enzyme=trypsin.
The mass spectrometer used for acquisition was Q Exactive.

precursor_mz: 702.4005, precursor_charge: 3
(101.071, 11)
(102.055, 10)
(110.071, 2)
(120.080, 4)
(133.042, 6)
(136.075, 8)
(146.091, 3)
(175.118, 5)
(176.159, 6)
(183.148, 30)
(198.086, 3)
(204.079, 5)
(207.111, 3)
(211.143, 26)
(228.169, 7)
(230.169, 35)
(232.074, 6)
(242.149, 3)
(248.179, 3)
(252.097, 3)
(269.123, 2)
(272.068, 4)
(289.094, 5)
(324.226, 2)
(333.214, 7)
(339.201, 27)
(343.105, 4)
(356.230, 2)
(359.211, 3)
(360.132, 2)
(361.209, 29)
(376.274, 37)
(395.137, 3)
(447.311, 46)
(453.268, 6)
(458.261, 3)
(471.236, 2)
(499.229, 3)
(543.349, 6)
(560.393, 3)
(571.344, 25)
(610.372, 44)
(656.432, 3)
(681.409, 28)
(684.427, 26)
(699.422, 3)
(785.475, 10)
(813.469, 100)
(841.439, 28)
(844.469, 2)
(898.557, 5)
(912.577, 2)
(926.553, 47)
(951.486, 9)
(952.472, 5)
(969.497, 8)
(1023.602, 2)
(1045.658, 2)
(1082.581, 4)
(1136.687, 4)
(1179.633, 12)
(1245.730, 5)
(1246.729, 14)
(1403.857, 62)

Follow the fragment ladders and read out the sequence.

The precursor ion (m/z 702.4005, charge 3+) has a neutral mass of 2104.180 Da.

y series, read from the C-terminus, starting from water plus a proton (19.018):
y1 376.274: +357.256 = K(+229.16)
y2 447.311: +71.037 = A
y3 610.372: +163.061 = Y
y4 681.409: +71.037 = A
y5 841.439: +160.030 = C(+57.02)
y6 969.497: +128.058 = Q
y7 1082.581: +113.084 = L/I
y8 1179.633: +97.052 = P
Difference between MH+ and the last y ion: 925.55 = an unresolved gap

b ions: N-terminus first, starting mass one proton (1.007):
b1 361.209: +360.202 = M with the terminal +229.16
b2 458.261: +97.052 = P
b3 571.344: +113.083 = L/I
b4 684.427: +113.083 = L/I
b5 813.469: +129.042 = E
b6 926.553: +113.084 = L/I
b7 1023.602: +97.049 = P
b8 1136.687: +113.085 = L/I

The matching sequence is (tmt)-MPIIEIPLQC(cam)AYAK(tmt), which has a calculated mass of 2104.183 Da. Telling L from I takes more than these masses.

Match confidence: 99%
Explained peaks: {"101.071": "imm. Q", "102.055": "imm. E", "133.042": "imm. C(cam)", "136.075": "imm. Y", "183.148": "int(PI-CO)", "204.079": "int(C(cam)A-CO)", "211.143": "int(PI)", "230.169": "tag ion", "232.074": "int(C(cam)A)", "242.149": "int(LQ)", "289.094": "int(QC(cam))", "324.226": "int(PII)", "333.214": "a1+", "339.201": "int(PLQ)", "360.132": "int(QC(cam)A)", "361.209": "b1+", "376.274": "y1+", "395.137": "int(C(cam)AY)", "447.311": "y2+", "453.268": "int(PIIE)", "458.261": "b2+", "499.229": "int(PLQC(cam))", "543.349": "a3+", "571.344": "b3+", "610.372": "y3+", "656.432": "a4+", "681.409": "y4+", "684.427": "b4+", "785.475": "a5+", "813.469": "b5+", "841.439": "y5+", "898.557": "a6+", "926.553": "b6+", "952.472": "y6-NH3+", "969.497": "y6+", "1023.602": "b7+", "1082.581": "y7+", "1136.687": "b8+", "1179.633": "y8+", "1246.729": "b9-H2O+"}